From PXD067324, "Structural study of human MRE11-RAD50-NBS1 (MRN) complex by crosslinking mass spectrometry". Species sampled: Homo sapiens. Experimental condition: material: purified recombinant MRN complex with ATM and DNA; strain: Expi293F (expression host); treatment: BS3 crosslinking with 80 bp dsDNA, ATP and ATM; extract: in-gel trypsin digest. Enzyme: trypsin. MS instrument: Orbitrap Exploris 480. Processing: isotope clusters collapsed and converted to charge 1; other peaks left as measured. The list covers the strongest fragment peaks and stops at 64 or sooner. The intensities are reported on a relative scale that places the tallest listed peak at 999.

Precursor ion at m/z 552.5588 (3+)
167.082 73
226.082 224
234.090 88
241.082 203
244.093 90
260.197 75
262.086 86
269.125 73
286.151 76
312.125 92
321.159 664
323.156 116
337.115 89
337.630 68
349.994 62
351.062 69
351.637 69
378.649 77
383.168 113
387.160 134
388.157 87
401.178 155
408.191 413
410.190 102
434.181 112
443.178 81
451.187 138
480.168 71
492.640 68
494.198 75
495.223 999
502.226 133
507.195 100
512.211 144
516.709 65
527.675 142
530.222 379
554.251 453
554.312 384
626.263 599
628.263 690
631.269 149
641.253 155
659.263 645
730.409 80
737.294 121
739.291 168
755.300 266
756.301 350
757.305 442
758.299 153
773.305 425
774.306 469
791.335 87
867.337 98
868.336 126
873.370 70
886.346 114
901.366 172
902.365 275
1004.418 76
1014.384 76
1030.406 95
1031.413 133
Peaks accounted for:
| m/z | ion |
|---|---|
| 321.159 | y2 +C[Propionamide]K |
| 408.191 | y3 +S |
| 495.223 | y4 +S |
| 626.263 | y5 +M |
| 755.300 | y6 +E |
| 286.151 | b2 +ER |
| 401.178 | b3 +D |
| 530.222 | b4 +E |
| 659.263 | b5 +E |
| 773.305 | b6 +N |
| 387.160 | b6²⁺ |
| 901.366 | b7 +Q |
| 451.187 | b7²⁺ |
| 1030.406 | b8 +E |
| 737.294 | y6-H2O |
| 269.125 | b2-NH3 |
| 383.168 | b3-H2O |
| 512.211 | b4-H2O |
| 641.253 | b5-H2O |
| 507.195 | b8-NH3²⁺ |
| 502.226 | a4 |
| 631.269 | a5 |
| 873.370 | a7 |
| 226.082 | EN-H2O internal |
| 234.090 | SC[Propionamide]-CO internal |
| 244.093 | EN internal |
| 262.086 | SC[Propionamide] internal |
Rank 1: ERDEENQEMSSC[Propionamide]K, 0.75